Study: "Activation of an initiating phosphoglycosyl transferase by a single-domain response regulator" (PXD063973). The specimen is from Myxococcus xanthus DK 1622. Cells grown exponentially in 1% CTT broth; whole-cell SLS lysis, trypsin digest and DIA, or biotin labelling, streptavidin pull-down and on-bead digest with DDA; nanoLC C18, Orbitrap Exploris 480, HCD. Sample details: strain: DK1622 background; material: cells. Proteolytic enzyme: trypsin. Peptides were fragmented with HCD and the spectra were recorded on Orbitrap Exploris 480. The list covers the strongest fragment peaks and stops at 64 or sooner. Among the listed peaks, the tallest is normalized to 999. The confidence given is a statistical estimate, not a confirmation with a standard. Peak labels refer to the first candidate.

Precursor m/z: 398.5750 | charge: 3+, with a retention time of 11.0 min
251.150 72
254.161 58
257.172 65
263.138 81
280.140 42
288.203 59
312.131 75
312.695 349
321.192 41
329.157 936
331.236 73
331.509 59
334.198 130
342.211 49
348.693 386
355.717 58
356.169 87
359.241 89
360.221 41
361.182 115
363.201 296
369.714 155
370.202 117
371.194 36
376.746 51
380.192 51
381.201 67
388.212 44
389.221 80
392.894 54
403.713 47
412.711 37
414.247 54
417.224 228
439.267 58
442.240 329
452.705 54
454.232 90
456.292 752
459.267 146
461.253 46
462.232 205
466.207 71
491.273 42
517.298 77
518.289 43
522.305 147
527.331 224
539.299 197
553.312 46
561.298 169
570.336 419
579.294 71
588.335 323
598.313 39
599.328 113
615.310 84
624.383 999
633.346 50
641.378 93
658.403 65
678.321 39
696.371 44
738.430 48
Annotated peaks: y2 at 288.203 | b3-NH3 at 312.131 | y6^2 at 312.695 | b3 at 329.157 | b6^2 at 334.198 | y3-NH3 at 342.211 | y3 at 359.241 | b7^2 at 369.714 | y7^2 at 376.746 | a4 at 414.247 | y4-NH3 at 439.267 | b4 at 442.240 | y4 at 456.292 | y5 at 527.331 | b5-NH3 at 553.312 | b5 at 570.336 | y6 at 624.383 | b7 at 738.430
Likeliest peptide: RGDIKPAPALR
Confidence: firm, 99%
Lower-ranked matches: none found
Modifications: none
Chemical formula: C52H92N18O14
Theoretical neutral mass: 1192.7040 Da
Precursor error: -0.7 ppm
Intensity explained: 52%
Cleavages seen: 7 of 10
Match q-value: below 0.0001
Protein's organism: Myxococcus xanthus
Residues the ladder does not order: R1-D3, L10-R11